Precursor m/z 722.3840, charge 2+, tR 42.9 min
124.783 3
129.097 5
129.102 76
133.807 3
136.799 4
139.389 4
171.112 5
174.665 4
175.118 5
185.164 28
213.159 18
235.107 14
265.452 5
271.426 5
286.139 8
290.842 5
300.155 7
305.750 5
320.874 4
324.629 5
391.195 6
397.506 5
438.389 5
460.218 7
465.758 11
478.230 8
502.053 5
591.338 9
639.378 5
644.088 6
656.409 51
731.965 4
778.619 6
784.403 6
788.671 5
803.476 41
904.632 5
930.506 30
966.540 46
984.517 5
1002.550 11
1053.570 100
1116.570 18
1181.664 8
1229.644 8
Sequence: DFKSYFPIAVTR (0.99)
PTMs: none
Calculated mass: 1442.7558 Da
Explained intensity: 49%
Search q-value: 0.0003
Source protein: Copper-exporting ATPase (Fjoh_2536, A5FGV9)
Protein positions: 296-307
Organism: Flavobacterium johnsoniae
Order not shown by the fragments: D1-F2, P7-T11
Peak assignments:
ion	m/z
y1 +R	175.118
y6	656.409
y7 +F	803.476
y8 +Y	966.540
y9 +S	1053.570
y10 +K	1181.664
y10^2	591.338
b3 +DFK	391.195
b4 +S	478.230
y6-17	639.378
b4-18	460.218
a2	235.107
internal-AV	171.112

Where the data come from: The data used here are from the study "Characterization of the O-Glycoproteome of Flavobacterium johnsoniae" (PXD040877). Organism: Flavobacterium johnsoniae UW101. Sample details: strain: UW101; extract: SDS-PAGE gel bands, trypsin digest. Digestion: trypsin. The peptides were measured on Orbitrap Fusion Lumos.